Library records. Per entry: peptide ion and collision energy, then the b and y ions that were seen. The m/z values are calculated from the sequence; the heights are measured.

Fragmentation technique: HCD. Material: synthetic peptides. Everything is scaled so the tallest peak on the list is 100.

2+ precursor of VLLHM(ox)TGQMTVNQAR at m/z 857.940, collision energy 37
mass=175.119, height=59 y1
mass=213.160, height=34 b2
mass=463.303, height=30 b4
mass=488.258, height=13 y4
mass=688.374, height=13 y6
mass=695.322, height=13 y12++
mass=819.414, height=17 y7
mass=1004.494, height=82 y9
mass=1105.542, height=100 y10
mass=1252.577, height=14 y11

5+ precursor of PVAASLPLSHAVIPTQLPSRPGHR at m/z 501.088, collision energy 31
mass=175.119, height=21 y1
mass=197.128, height=20 b2
mass=268.166, height=13 b3
mass=269.484, height=7 y7+++
mass=339.203, height=8 b4
mass=355.196, height=8 y6++
mass=403.723, height=100 y7++
mass=415.899, height=9 y11+++
mass=426.235, height=11 b5
mass=460.265, height=36 y8++
mass=466.252, height=7 y4
mass=487.277, height=10 b10++
mass=522.795, height=26 b11++
mass=524.294, height=36 y9++
mass=539.319, height=7 b6
mass=555.981, height=3 y15+++
mass=572.330, height=35 b12++
mass=574.818, height=18 y10++
mass=584.992, height=3 y16+++
mass=623.344, height=35 y11++
mass=628.872, height=15 b13++
mass=655.038, height=14 y18+++
mass=679.886, height=4 y12++
mass=727.922, height=5 b15++
mass=729.420, height=6 y13++
mass=764.939, height=7 y14++
mass=791.951, height=8 b16++
mass=1143.652, height=6 b12
mass=1256.736, height=5 b13

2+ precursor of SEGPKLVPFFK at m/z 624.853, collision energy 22
mass=147.113, height=20 y1
mass=217.082, height=4 b2
mass=274.103, height=2 b3
mass=294.181, height=22 y2
mass=404.732, height=6 b8++
mass=441.250, height=2 y3
mass=478.266, height=2 b9++
mass=488.305, height=9 y8++
mass=499.251, height=2 b5
mass=516.816, height=100 y9++
mass=538.302, height=29 y4
mass=551.800, height=5 b10++
mass=581.337, height=3 y10++
mass=612.335, height=4 b6
mass=637.371, height=5 y5
mass=711.404, height=23 b7
mass=750.455, height=4 y6
mass=955.525, height=18 b9
mass=975.603, height=2 y8
mass=1032.624, height=3 y9
mass=1102.593, height=17 b10

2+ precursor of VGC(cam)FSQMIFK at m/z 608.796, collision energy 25
mass=147.113, height=18 y1
mass=157.097, height=12 b2
mass=294.181, height=40 y2
mass=317.128, height=55 b3
mass=407.265, height=13 y3
mass=450.736, height=1 y7++
mass=464.196, height=4 b4
mass=530.751, height=95 y8++
mass=538.306, height=12 y4
mass=551.228, height=1 b5
mass=559.262, height=14 y9++
mass=666.364, height=17 y5
mass=679.287, height=2 b6
mass=753.396, height=76 y6
mass=810.327, height=5 b7
mass=900.465, height=100 y7
mass=923.411, height=9 b8
mass=1060.495, height=26 y8
mass=1070.480, height=7 b9
mass=1117.517, height=70 y9

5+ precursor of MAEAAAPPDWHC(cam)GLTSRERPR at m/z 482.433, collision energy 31
mass=175.119, height=4 y1
mass=203.085, height=12 b2
mass=272.172, height=3 y2
mass=332.127, height=9 b3
mass=403.165, height=10 b4
mass=411.216, height=2 y10+++
mass=428.273, height=1 y3
mass=456.902, height=9 y11+++
mass=474.202, height=12 b5
mass=507.794, height=1 y8++
mass=518.928, height=19 y12+++
mass=536.305, height=12 y9++
mass=545.239, height=5 b6
mass=557.271, height=13 y13+++
mass=589.622, height=100 y14+++
mass=616.320, height=33 y10++
mass=621.973, height=78 y15+++
mass=645.652, height=3 y16+++
mass=684.849, height=17 y11++
mass=777.889, height=17 y12++
mass=835.402, height=12 y13++
mass=883.929, height=17 y14++
mass=932.455, height=3 y15++

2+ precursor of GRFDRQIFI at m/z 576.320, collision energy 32
mass=132.102, height=25 y1
mass=214.130, height=28 b2
mass=279.170, height=96 y2
mass=316.667, height=71 b5++
mass=361.198, height=7 b3
mass=380.696, height=56 b6++
mass=437.238, height=45 b7++
mass=476.225, height=100 b4
mass=510.772, height=63 b8++
mass=547.809, height=11 y8++
mass=632.326, height=33 b5
mass=676.414, height=78 y5
mass=791.441, height=19 y6
mass=938.509, height=64 y7

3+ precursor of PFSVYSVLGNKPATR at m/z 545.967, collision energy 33
mass=175.119, height=11 y1
mass=222.632, height=5 y4++
mass=245.128, height=43 b2
mass=276.167, height=4 y2
mass=286.679, height=3 y5++
mass=332.160, height=43 b3
mass=343.701, height=4 y6++
mass=347.204, height=4 y3
mass=372.212, height=8 y7++
mass=428.754, height=22 y8++
mass=431.229, height=10 b4
mass=444.257, height=100 y4
mass=478.288, height=11 y9++
mass=521.804, height=26 y10++
mass=572.352, height=15 y5
mass=594.292, height=5 b5
mass=603.336, height=55 y11++
mass=652.870, height=18 y12++
mass=681.324, height=7 b6
mass=686.394, height=16 y6
mass=696.386, height=74 y13++
mass=743.416, height=86 y7
mass=769.920, height=41 y14++
mass=780.393, height=2 b7
mass=856.500, height=55 y8
mass=955.568, height=12 y9
mass=1042.600, height=20 y10
mass=1205.664, height=11 y11
mass=1304.732, height=1 y12

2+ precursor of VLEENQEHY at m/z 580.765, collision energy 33
mass=182.081, height=2 y1
mass=213.160, height=50 b2
mass=319.140, height=60 y2
mass=342.202, height=6 b3
mass=345.646, height=1 y5++
mass=448.183, height=18 y3
mass=471.245, height=1 b4
mass=474.688, height=1 y7++
mass=531.230, height=5 y8++
mass=576.241, height=8 y4
mass=690.284, height=27 y5
mass=819.327, height=43 y6
mass=948.369, height=100 y7
mass=1061.453, height=28 y8

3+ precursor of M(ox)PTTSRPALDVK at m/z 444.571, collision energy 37
mass=147.113, height=100 y1
mass=245.095, height=10 b2
mass=246.181, height=93 y2
mass=361.208, height=5 y3
mass=443.261, height=5 y8++
mass=474.292, height=4 y4
mass=493.785, height=3 y9++
mass=544.309, height=4 y10++
mass=545.329, height=2 y5
mass=592.835, height=2 y11++
mass=642.382, height=6 y6
mass=986.563, height=4 y9
mass=1087.611, height=4 y10

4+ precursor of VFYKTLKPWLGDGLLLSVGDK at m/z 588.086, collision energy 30
mass=147.113, height=12 y1
mass=247.144, height=16 b2
mass=262.140, height=4 y2
mass=309.676, height=10 y6++
mass=319.161, height=34 y3
mass=366.219, height=5 y7++
mass=410.207, height=4 b3
mass=418.230, height=23 y4
mass=505.262, height=100 y5
mass=618.346, height=62 y6
mass=639.350, height=4 b5
mass=667.387, height=5 b11++
mass=731.430, height=32 y7
mass=752.434, height=16 b6
mass=753.411, height=31 b13++
mass=809.953, height=33 b14++
mass=866.495, height=10 b15++
mass=880.529, height=5 b7
mass=1372.747, height=5 y13

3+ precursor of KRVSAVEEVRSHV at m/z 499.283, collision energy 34
mass=118.086, height=30 y1
mass=249.643, height=2 y4++
mass=255.145, height=10 y2
mass=271.674, height=14 b5++
mass=285.203, height=7 b2
mass=299.177, height=40 y5++
mass=321.208, height=21 b6++
mass=342.177, height=8 y3
mass=363.698, height=13 y6++
mass=384.272, height=3 b3
mass=385.730, height=12 b7++
mass=428.220, height=19 y7++
mass=450.251, height=11 b8++
mass=471.304, height=5 b4
mass=477.754, height=10 y8++
mass=498.278, height=21 y4
mass=542.341, height=58 b5
mass=556.788, height=3 y10++
mass=577.836, height=19 b10++
mass=597.347, height=39 y5
mass=621.352, height=30 b11++
mass=641.409, height=31 b6
mass=689.881, height=100 b12++
mass=726.389, height=42 y6
mass=770.452, height=18 b7
mass=855.432, height=46 y7
mass=899.495, height=19 b8
mass=954.500, height=3 y8

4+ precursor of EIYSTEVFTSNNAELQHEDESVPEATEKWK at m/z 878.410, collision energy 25
mass=147.113, height=3 y1
mass=243.134, height=30 b2
mass=333.192, height=6 y2
mass=406.197, height=7 b3
mass=493.229, height=3 b4
mass=494.759, height=79 y8++
mass=562.265, height=4 y14+++
mass=652.330, height=3 y11++
mass=691.377, height=7 y5
mass=723.320, height=8 b6
mass=762.414, height=10 y6
mass=774.365, height=6 y13++
mass=785.368, height=5 y20+++
mass=814.379, height=7 y21+++
mass=822.388, height=10 b7
mass=842.894, height=12 y14++
mass=848.061, height=12 y22+++
mass=897.084, height=22 y23+++
mass=906.924, height=4 y15++
mass=930.107, height=12 y24+++
mass=988.510, height=100 y8
mass=1027.987, height=13 y17++
mass=1063.505, height=14 y18++
mass=1087.578, height=5 y9
mass=1090.169, height=4 y28+++
mass=1120.527, height=15 y19++
mass=1169.011, height=4 b20++
mass=1177.548, height=20 y20++
mass=1221.064, height=33 y21++
mass=1271.579, height=30 b11
mass=1271.588, height=30 y22++
mass=1303.653, height=4 y11
mass=1345.122, height=25 y23++
mass=1394.657, height=7 y24++
mass=1509.702, height=4 y26++

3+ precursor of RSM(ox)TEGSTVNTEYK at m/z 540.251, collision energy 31
mass=147.113, height=11 y1
mass=196.092, height=4 b3++
mass=244.140, height=3 b2
mass=246.615, height=3 b4++
mass=270.637, height=1 y4++
mass=310.176, height=26 y2
mass=311.137, height=4 b5++
mass=327.658, height=1 y5++
mass=339.647, height=3 b6++
mass=377.193, height=3 y6++
mass=383.163, height=2 b7++
mass=391.176, height=15 b3
mass=427.716, height=2 y7++
mass=439.219, height=6 y3
mass=492.223, height=27 b4
mass=540.266, height=100 y4
mass=564.264, height=2 y10++
mass=621.266, height=22 b5
mass=654.309, height=81 y5
mass=678.288, height=38 b6
mass=688.306, height=2 y12++
mass=753.378, height=36 y6
mass=765.320, height=15 b7
mass=854.425, height=18 y7
mass=866.367, height=21 b8
mass=941.457, height=4 y8
mass=965.436, height=3 b9
mass=998.479, height=19 y9